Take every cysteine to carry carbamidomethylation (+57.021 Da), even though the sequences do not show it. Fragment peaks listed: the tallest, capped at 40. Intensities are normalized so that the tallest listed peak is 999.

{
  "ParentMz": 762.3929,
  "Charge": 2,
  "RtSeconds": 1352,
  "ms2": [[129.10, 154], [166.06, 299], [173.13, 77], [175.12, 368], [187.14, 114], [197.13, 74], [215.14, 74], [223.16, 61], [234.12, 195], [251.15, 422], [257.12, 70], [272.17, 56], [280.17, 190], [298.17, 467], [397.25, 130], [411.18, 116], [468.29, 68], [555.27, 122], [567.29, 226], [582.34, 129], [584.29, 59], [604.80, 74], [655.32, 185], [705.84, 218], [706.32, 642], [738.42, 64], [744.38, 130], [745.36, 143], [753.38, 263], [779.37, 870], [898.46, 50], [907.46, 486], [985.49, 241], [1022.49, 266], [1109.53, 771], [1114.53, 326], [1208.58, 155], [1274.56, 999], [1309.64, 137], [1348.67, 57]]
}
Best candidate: LTTVSDKPDQTYR
Confidence: firm, 99%
Chemical formula: C65H106N18O24
Calculated mass: 1522.7627 Da
Error: +5.6 ppm
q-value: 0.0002
Protein's organism: Brucella abortus
Precursor neutral mass: 1522.771 Da
Order not shown by the fragments: P8-D9, Q10-Y12
Fragment matches:
y1	175.12
a2	187.14
b2-H2O	197.13
b2	215.14
b4-H2O	397.25
y9^2	555.27
y4	567.29
y10^2	604.80
y11^2	655.32
y12^2	705.84
p-H2O^2	753.38
y6	779.37
y7	907.46
y8	1022.49
y9	1109.53
y10	1208.58
y11	1309.64

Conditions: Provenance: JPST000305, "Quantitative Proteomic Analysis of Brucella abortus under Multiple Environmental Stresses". This one is from Brucella abortus. Sample details: strain: 104-M; material: cells. Enzymatic digestion was performed using trypsin. Analysis was carried out on Q Exactive.